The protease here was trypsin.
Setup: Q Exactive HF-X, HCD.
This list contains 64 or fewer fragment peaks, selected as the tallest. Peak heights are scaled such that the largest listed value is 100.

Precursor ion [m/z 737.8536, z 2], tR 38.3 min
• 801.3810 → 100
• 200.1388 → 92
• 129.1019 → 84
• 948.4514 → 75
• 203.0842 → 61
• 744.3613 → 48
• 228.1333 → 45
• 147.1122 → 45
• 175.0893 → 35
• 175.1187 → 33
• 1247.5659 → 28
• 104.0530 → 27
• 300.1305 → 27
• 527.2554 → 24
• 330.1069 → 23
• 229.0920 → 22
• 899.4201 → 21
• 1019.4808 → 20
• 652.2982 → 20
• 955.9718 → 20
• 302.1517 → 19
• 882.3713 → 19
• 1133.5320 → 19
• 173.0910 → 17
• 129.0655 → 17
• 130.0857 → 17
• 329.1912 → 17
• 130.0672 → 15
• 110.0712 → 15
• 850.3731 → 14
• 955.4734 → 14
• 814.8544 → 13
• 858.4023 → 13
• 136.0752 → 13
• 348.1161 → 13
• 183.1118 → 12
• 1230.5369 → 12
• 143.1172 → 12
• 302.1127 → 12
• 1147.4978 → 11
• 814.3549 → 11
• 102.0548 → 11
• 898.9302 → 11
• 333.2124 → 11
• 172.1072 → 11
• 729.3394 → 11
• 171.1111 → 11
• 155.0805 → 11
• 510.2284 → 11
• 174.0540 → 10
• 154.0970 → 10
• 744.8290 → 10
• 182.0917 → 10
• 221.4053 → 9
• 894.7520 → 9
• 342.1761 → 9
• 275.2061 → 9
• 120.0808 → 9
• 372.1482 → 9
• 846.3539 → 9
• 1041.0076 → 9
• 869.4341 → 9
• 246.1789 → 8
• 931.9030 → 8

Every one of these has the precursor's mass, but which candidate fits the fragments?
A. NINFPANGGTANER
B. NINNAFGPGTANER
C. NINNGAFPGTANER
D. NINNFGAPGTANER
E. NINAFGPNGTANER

B, which is NINNAFGPGTANER. Counting the matched b and y ions gives 5 for A, 10 for B, 7 for C, 7 for D and 6 for E.

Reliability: confident
Fragment annotation: 175.1187 is y1 | 744.3613 is y7 | 801.3810 is y8 | 948.4514 is y9 | 1019.4808 is y10 | 1133.5320 is y11 | 1247.5659 is y12 | 228.1333 is b2 | 342.1761 is b3 | 527.2554 is b5 | 1230.5369 is y12-NH3 | 510.2284 is b5-NH3 | 200.1388 is a2 | 729.3394 is prec-NH3++ | 300.1305 is NNA internal | 302.1517 is FGP internal | 102.0548 is immonium E | 120.0808 is immonium F